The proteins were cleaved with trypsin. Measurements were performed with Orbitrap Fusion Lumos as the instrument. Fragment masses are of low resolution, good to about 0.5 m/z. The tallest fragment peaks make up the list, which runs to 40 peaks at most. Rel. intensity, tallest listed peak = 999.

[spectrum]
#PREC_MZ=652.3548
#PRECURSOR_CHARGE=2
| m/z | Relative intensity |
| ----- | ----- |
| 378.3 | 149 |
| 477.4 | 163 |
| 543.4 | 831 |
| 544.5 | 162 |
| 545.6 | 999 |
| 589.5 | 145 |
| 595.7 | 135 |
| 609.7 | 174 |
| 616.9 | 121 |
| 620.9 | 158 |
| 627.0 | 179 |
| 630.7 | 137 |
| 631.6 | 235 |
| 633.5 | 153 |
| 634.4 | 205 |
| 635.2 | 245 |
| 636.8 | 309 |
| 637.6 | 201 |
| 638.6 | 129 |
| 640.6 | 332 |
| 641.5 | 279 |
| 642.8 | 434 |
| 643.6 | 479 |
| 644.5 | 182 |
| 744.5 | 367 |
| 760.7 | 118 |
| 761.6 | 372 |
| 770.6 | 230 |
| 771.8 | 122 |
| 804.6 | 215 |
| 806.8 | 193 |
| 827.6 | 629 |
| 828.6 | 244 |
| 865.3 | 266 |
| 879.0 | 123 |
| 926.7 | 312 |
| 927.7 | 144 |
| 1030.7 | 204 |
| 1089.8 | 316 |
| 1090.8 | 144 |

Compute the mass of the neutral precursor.
By the relation M = (m/z − 1.00728) × 2, M is 1302.695 Da.

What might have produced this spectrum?
1) TIYVGNLPGDVR, 0.99

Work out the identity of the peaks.
378.3 (b3), 477.4 (b4), 543.4 (y5), 544.5 (y5 M+1), 545.6 (y10^2+), 631.6 (b6-NH3), 643.6 (prec-H2O^2+), 744.5 (b7-NH3), 761.6 (b7), 770.6 (y7), 771.8 (y7 M+1), 827.6 (y8), 828.6 (y8 M+1), 926.7 (y9), 927.7 (y9 M+1), 1030.7 (b10), 1089.8 (y10), 1090.8 (y10 M+1)